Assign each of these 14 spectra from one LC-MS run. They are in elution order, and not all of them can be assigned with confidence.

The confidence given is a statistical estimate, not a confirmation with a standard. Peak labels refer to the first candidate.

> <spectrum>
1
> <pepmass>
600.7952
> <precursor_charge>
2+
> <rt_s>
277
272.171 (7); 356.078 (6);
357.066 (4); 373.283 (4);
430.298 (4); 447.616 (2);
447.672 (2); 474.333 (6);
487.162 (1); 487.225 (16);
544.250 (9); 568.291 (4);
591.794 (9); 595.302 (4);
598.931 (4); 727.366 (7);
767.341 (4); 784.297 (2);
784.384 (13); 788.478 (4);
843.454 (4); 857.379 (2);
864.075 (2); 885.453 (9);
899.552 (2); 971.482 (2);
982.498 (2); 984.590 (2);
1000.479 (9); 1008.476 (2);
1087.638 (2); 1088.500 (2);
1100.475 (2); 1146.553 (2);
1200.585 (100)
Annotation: 272.171 = y2 +PR | 727.366 = y6 | 784.384 = y7 +G | 885.453 = y8 +T | 1000.479 = y9 +D | 544.250 = y10^2 +S | 1008.476 = b10-H2O | 591.794 = precursor-H2O^2 | 1200.585 = precursor
Sequence: LSDTGPDDKPR
Confidence: 99%
Other possibilities: none in contention
PTMs: none
Molecular formula: C49H81N15O20
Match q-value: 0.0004

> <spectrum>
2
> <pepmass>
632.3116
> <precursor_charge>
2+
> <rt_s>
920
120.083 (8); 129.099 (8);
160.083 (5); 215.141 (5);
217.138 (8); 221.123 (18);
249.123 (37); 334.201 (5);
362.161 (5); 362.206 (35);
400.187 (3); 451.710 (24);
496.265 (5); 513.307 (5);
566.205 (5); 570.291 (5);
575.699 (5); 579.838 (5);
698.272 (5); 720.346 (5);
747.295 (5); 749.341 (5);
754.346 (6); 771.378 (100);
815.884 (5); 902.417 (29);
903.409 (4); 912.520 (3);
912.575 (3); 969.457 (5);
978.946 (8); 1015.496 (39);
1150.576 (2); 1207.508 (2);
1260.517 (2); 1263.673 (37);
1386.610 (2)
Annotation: 771.378 = y6 | 902.417 = y7 +M | 451.710 = y7^2 | 1015.496 = y8 +I | 249.123 = b2 +TF | 362.206 = b3 +I | 754.346 = y6-NH3 | 120.083 = immonium F
Sequence: TFIMPNQQER
Confidence: 90%
Other possibilities: none in contention
PTMs: none
Molecular formula: C54H86N16O17S
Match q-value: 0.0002

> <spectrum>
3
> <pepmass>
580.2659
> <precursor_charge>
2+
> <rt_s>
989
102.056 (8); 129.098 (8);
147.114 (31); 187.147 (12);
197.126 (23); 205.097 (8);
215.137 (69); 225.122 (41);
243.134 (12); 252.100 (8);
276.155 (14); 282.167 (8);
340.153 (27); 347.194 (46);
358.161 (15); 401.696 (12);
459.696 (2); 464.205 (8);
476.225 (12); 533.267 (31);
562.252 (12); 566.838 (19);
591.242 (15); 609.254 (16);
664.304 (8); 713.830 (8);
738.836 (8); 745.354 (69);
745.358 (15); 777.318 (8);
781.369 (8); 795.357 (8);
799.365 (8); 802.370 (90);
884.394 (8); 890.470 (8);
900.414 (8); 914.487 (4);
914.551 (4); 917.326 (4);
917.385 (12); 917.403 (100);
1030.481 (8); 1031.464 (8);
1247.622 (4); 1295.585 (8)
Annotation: 147.114 = y1 +K | 276.155 = y2 +E | 347.194 = y3 +A | 533.267 = y4 +W | 745.354 = y6 +PD | 802.370 = y7 +G | 401.696 = y7^2 | 917.403 = y8 +D | 1030.481 = y9 +L | 243.134 = b2 +EL | 358.161 = b3 +D | 884.394 = b8 | 225.122 = b2-H2O | 340.153 = b3-H2O | 609.254 = b6-H2O | 102.056 = a1 | 215.137 = a2
Sequence: ELDGPDWAEK
Confidence: 99%
Other possibilities: none in contention
PTMs: none
Molecular formula: C51H74N12O19
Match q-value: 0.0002

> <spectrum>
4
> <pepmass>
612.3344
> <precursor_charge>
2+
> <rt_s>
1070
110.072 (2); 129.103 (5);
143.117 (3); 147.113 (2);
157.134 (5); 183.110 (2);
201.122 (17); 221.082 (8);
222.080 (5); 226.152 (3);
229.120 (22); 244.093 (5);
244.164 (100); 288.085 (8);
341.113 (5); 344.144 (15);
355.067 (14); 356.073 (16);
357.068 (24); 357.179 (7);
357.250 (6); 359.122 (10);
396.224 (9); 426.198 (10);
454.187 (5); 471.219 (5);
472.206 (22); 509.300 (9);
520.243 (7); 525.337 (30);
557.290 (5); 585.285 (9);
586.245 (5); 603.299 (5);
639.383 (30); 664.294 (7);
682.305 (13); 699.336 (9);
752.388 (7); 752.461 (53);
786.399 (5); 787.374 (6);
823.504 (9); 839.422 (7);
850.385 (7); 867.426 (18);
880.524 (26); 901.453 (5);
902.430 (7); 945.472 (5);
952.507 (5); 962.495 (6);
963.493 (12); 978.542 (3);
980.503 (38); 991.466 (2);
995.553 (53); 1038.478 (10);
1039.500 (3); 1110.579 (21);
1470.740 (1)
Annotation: 147.113 = y1 +K | 244.164 = y2 +P | 357.250 = y3 +I | 525.337 = y5 +PA | 639.383 = y6 +N | 752.461 = y7 +L | 823.504 = y8 +A | 880.524 = y9 +G | 995.553 = y10 +D | 1110.579 = y11 +D | 229.120 = b2 +LD | 344.144 = b3 +D | 472.206 = b5 +GA | 585.285 = b6 +L | 699.336 = b7 +N | 867.426 = b9 +PA | 980.503 = b10 +I | 129.103 = y1-H2O | 978.542 = y10-NH3 | 454.187 = b5-H2O | 682.305 = b7-NH3 | 850.385 = b9-NH3 | 962.495 = b10-H2O | 963.493 = b10-NH3 | 201.122 = a2 | 557.290 = a6 | 839.422 = a9 | 952.507 = a10 | 244.093 = int DGA | 288.085 = int DDG | 357.179 = int DGAL | 359.122 = int DDGA | 396.224 = int ALNP
Sequence: LDDGALNPAIPK
Confidence: 99%
Other possibilities: none in contention
PTMs: none
Molecular formula: C54H90N14O18
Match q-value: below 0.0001

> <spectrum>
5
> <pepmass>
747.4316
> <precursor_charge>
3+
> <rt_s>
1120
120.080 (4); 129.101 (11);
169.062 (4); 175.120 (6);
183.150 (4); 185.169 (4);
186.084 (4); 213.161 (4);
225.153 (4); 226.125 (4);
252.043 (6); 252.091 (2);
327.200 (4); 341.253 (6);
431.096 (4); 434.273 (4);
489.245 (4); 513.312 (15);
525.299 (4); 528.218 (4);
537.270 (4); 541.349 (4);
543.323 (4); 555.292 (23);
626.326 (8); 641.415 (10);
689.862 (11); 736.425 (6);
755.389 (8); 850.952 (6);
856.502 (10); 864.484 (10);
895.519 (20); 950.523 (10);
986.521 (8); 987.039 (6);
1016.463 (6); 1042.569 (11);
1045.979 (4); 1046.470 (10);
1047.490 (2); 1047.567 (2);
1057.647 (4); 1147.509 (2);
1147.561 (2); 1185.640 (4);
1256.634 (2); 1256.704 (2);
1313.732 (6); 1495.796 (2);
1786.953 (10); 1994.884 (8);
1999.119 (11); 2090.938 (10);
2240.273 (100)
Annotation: 175.120 = y1 +R | 513.312 = y4 +PQI | 641.415 = y5 +K | 856.502 = y7 +SQ | 1042.569 = y9 +DA | 1256.704 = y11 +TL | 1786.953 = y15 | 950.523 = y16^2 +L | 1999.119 = y17 +V | 341.253 = b3 +KLV | 543.323 = b9^2 | 1313.732 = b11 +LD | 736.425 = b13^2 +AS | 864.484 = b15^2 +QK | 2240.273 = precursor
Sequence: KLVLSKWETLDASQKPQIR
Confidence: 99%
Other possibilities: none in contention
PTMs: none
Molecular formula: C101H170N28O29
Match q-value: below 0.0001

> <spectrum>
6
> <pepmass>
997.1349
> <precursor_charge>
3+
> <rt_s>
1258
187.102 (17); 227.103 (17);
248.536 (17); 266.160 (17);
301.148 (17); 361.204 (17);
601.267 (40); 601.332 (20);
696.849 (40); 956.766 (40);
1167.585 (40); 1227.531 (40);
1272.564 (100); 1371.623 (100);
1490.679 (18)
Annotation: 1167.585 = y11 | 696.849 = y13^2 +PQ | 601.267 = b11^2 | 1272.564 = b12 +A | 1371.623 = b13 +V | 227.103 = int PE
Sequence: KLAEDPDTTDDAVPEPQFDLTSQQGGSK
Confidence: 60%
Other possibilities: none in contention

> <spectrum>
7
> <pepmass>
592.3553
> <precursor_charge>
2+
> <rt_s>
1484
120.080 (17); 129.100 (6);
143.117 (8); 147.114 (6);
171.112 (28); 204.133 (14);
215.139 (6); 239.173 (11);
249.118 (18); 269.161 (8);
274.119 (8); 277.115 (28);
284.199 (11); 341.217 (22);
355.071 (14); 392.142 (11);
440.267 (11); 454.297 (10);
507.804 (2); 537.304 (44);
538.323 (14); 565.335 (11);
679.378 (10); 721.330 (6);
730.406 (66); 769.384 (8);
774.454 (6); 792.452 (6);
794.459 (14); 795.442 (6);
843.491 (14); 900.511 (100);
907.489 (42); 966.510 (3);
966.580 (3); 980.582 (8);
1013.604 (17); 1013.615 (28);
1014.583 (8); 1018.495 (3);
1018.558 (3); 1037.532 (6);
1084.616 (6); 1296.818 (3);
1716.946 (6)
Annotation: 147.114 = y1 +K | 204.133 = y2 +G | 730.406 = y8 | 843.491 = y9 +L | 900.511 = y10 +G | 1013.604 = y11 +I | 1084.616 = y12 +A | 171.112 = b2 +VA | 284.199 = b3 +I | 341.217 = b4 +G | 454.297 = b5 +L | 980.582 = b11 | 143.117 = a2
Sequence: VAIGLGDGALLGK
Confidence: 99%
Other possibilities: none in contention
PTMs: none
Molecular formula: C53H94N14O16
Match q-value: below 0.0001
Apparently also in the isolation window: FEDINSALFK (2+, m/z 592.30): 277.115 = b2 | 392.142 = b3 | 565.335 = y5 | 679.378 = y6 | 907.489 = y8

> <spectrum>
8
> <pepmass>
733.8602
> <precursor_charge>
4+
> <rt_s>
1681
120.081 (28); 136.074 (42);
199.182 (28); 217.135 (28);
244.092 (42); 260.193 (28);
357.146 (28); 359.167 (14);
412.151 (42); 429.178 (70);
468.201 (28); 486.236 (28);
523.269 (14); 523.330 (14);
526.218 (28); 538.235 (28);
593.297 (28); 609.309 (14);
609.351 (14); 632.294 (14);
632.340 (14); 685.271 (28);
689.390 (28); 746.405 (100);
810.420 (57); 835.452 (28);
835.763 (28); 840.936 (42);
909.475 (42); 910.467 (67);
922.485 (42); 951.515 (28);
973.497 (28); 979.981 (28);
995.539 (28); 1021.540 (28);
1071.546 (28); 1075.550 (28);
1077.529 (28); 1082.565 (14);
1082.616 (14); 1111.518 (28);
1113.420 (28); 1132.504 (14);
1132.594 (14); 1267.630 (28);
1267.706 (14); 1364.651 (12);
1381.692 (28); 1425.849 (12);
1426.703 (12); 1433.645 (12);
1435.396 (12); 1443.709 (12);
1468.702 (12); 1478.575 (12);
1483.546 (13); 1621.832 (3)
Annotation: 689.390 = y6 | 746.405 = y7 +G | 909.475 = y8 +Y | 1267.630 = y11 +TEQ | 429.178 = b5 | 810.420 = y14-NH3^2 | 412.151 = b5-NH3 | 136.074 = immonium Y
Sequence: QGGGEPPASDSELAQKITEQYGSLDNLK
Confidence: 90%
Other possibilities: none in contention
PTMs: none
Molecular formula: C124H198N34O48
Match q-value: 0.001

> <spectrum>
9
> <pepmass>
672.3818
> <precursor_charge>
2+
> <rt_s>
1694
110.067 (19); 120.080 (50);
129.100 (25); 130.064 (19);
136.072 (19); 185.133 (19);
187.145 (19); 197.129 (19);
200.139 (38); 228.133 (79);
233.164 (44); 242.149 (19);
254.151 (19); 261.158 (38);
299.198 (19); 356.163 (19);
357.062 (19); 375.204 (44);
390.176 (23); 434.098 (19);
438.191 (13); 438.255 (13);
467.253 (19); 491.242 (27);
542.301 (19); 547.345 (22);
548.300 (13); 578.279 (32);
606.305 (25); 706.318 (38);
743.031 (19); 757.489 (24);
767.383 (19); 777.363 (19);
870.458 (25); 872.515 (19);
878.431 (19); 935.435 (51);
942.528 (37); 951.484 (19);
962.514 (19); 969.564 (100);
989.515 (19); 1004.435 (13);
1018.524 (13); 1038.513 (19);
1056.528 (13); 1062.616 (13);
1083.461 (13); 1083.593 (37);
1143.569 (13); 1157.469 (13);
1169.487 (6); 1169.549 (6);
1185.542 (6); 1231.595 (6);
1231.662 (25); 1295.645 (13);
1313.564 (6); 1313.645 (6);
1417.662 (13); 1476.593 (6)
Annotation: 547.345 = y5 | 757.489 = y7 +PL | 872.515 = y8 +D | 969.564 = y9 +P | 1083.593 = y10 +N | 542.301 = y10^2 | 261.158 = b2 +FL | 375.204 = b3 +N | 233.164 = a2 | 120.080 = immonium F
Sequence: FLNPDPLLLSSK
Confidence: 90%
Other possibilities: none in contention
PTMs: none
Molecular formula: C63H102N14O18
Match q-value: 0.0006

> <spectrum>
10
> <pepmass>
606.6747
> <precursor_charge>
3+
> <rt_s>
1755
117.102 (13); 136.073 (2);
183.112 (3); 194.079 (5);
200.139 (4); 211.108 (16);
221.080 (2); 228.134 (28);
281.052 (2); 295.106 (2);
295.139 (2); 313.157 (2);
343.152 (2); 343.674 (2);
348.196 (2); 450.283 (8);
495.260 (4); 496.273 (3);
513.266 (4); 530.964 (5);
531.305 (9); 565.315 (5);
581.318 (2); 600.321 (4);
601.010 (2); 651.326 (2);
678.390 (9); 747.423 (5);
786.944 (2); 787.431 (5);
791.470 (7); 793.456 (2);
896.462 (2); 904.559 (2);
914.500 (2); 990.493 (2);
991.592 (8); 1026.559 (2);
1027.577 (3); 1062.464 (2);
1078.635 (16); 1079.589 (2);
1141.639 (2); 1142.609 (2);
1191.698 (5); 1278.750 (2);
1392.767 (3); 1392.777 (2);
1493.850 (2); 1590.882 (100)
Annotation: 450.283 = y3 +FRK | 565.315 = y4 +D | 678.390 = y5 +I | 791.470 = y6 +I | 904.559 = y7 +I | 991.592 = y8 +S | 1078.635 = y9 +S | 1191.698 = y10 +I | 1278.750 = y11 +S | 1392.777 = y12 +N | 1493.850 = y13 +T | 747.423 = y13^2 | 1590.882 = y14 +P | 530.964 = y14^3 | 228.134 = b2 +VQ | 531.305 = y9-NH3^2 | 786.944 = y14-H2O^2 | 787.431 = y14-NH3^2 | 211.108 = b2-NH3 | 896.462 = b9-H2O | 200.139 = a2 | 601.010 = precursor-NH3^3 | 513.266 = int PTNSI
Sequence: VQPTNSISSIIIDFRK
Confidence: 99%
Other possibilities: none in contention
PTMs: none
Molecular formula: C81H136N22O25
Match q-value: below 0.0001

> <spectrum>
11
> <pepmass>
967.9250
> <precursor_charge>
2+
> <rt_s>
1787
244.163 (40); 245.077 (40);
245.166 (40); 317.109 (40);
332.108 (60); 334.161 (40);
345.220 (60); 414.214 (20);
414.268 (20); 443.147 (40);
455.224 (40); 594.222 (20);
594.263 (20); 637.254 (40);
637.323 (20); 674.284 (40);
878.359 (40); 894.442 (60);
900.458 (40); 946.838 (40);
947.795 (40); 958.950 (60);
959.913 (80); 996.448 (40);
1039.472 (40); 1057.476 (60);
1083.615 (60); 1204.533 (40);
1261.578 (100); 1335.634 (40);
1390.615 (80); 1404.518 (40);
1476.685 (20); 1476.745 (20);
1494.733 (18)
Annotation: 244.163 = y2 +PK | 345.220 = y3 +T | 894.442 = y7 | 1261.578 = y10 +GFY | 1390.615 = y11 +E | 878.359 = b8 | 1039.472 = y8-H2O | 594.263 = y9-NH3^2 | 317.109 = int NSD | 332.108 = int SDE
Sequence: VNSDEEGFYDFTWTPK
Confidence: 90%
Other possibilities: none in contention
PTMs: none
Molecular formula: C89H119N19O30
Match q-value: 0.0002

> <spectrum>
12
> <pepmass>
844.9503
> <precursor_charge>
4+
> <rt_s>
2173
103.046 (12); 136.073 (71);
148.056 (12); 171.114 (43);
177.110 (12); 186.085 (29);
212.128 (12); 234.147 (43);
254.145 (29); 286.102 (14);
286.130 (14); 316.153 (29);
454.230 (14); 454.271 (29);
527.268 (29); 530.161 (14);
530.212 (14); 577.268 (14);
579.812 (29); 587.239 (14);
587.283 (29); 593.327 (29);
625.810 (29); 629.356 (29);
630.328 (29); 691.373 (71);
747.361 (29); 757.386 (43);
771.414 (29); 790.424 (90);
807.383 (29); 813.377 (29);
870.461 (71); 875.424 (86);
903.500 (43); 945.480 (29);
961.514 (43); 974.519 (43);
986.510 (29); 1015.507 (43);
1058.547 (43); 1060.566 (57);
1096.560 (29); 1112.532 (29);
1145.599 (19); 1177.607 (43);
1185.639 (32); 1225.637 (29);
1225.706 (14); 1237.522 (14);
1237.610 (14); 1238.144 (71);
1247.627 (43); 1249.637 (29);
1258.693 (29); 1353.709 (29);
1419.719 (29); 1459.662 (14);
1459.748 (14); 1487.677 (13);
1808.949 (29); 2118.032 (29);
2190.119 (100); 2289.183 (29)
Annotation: 234.147 = y2 +SK | 691.373 = y7 | 790.424 = y8 +V | 903.500 = y9 +L | 1258.693 = y13 | 587.283 = b5 | 757.386 = b7 +GL | 870.461 = b8 +I | 1353.709 = b13 | 1808.949 = b17 | 986.510 = b18^2 +Y | 2190.119 = b20 +FA | 2289.183 = b21 +V | 136.073 = immonium Y
Sequence: VRDESGLIPVGTELRADYFAVGQLVDVSGVSK
Confidence: 90%
Other possibilities: none in contention
PTMs: none
Molecular formula: C149H242N40O49
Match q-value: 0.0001

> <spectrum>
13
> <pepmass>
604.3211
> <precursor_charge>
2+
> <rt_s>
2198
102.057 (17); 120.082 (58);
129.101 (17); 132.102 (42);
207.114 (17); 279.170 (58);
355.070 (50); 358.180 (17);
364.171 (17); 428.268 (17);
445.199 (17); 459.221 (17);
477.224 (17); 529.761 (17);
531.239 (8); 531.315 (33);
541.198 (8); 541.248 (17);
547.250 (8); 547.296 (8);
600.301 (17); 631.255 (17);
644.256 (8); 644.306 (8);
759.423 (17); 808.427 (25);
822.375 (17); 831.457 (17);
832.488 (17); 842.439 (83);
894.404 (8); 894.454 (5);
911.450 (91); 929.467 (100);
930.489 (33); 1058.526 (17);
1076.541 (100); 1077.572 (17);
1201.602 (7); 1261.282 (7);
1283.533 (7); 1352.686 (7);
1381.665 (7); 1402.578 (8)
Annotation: 132.102 = y1 +L | 279.170 = y2 +F | 428.268 = b3 +KWL | 842.439 = b7 | 929.467 = b8 +S | 1076.541 = b9 +F | 1058.526 = b9-H2O | 120.082 = immonium F
Sequence: KWLGDLESFL
Confidence: 90%
Other possibilities: none in contention
PTMs: none
Molecular formula: C58H86N12O16
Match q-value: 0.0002

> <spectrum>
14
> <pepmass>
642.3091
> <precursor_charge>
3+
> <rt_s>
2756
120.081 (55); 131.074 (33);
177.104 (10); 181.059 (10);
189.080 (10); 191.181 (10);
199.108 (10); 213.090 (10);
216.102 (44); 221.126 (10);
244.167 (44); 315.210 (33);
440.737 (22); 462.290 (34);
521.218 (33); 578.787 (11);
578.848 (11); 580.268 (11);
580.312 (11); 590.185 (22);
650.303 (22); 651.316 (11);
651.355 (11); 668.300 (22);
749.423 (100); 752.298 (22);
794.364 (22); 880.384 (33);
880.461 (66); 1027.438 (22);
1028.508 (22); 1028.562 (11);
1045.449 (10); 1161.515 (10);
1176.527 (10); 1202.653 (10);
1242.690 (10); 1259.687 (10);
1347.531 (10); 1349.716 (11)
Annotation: 244.167 = y2 +PK | 749.423 = y7 | 880.461 = y8 +M | 440.737 = y8^2 | 668.300 = b6 | 1045.449 = b9 +ETF | 650.303 = b6-H2O | 880.384 = b8-H2O | 1027.438 = b9-H2O | 1347.531 = b12-NH3 | 120.081 = immonium F
Sequence: SASQFFETFMSTVFAPK
Confidence: 90%
Other possibilities: none in contention
PTMs: none
Molecular formula: C90H129N19O26S
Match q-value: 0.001

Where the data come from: Sample conditions: organism: Schwanniomyces etchellsii; strain: CECT 11406; material: yeast cells. The sample was digested using trypsin. Acquisition was done on TripleTOF 6600+.